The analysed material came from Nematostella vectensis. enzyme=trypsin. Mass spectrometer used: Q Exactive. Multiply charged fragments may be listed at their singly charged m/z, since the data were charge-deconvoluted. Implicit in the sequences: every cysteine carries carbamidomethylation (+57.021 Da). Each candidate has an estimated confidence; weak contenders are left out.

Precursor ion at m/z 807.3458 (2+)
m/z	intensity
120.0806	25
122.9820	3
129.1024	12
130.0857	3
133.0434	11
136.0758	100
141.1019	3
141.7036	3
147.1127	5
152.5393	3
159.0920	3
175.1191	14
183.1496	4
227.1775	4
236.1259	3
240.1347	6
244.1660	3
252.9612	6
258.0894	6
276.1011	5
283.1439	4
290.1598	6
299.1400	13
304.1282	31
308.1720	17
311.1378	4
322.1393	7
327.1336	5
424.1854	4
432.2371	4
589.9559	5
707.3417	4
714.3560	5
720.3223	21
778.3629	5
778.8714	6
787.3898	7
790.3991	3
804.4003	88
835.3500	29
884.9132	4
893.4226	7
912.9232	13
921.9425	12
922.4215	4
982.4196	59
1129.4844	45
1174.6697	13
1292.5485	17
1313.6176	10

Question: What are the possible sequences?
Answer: GTYYFFDCQAWR
Confidence: secure

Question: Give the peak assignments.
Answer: 120.0806 Imm-F, 133.0434 Imm-C(cam), 136.0758 Imm-Y, 159.0920 Imm-W, 175.1191 y1, 283.1439 int YF-CO, 299.1400 int YY-CO, 304.1282 b3-H2O, 311.1378 int YF, 322.1393 b3, 327.1336 int YY, 432.2371 y3, 720.3223 y5, 835.3500 y6, 982.4196 y7, 1129.4844 y8, 1292.5485 y9

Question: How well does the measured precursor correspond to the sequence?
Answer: Theory gives m/z 807.3457; the error is then +0.1 ppm.

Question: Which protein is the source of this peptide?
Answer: CCR4-NOT transcription complex subunit 2 (NEMVEDRAFT_v1g229512, A7S6D9), residues 206 to 217.